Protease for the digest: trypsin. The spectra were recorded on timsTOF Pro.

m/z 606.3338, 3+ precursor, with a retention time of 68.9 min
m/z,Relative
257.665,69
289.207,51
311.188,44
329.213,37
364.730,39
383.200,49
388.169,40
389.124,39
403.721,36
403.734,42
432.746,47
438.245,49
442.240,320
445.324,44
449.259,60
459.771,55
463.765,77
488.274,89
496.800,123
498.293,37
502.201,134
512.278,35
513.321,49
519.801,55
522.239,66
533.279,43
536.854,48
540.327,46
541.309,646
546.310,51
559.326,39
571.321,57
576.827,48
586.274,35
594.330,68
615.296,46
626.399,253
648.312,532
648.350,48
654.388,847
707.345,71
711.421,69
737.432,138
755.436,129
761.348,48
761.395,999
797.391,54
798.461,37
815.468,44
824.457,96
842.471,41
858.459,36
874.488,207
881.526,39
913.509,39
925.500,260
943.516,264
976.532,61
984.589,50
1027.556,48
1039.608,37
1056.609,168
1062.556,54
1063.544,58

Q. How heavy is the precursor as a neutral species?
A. 1815.980 Da, from (m/z − 1.00728) × 3.

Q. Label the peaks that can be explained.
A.
488.274	y4
648.312	y5 +C(cam)
761.395	y6 +I
874.488	y7 +I
1062.556	y9 +ST
442.240	b4
541.309	b5 +V
654.388	b6 +L
755.436	b7 +T
842.471	b8 +S
943.516	b9 +T
1056.609	b10 +I
737.432	b7-H2O
824.457	b8-H2O
925.500	b9-H2O
519.801	b10-H2O++
576.827	b11-NH3++
626.399	a6
389.124	int C(cam)NN

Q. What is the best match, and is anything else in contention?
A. RIGDVLTSTIIC(cam)NNLK (99%)

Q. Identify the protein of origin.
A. Heptosyltransferase-2 (SAMN05444388_105265, A0A1M5P7M6), residues 10 to 25.

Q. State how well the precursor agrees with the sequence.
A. theoretical_mz=606.3365; error=-4.5 ppm.

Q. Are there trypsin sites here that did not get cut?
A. 1 skipped, after R1.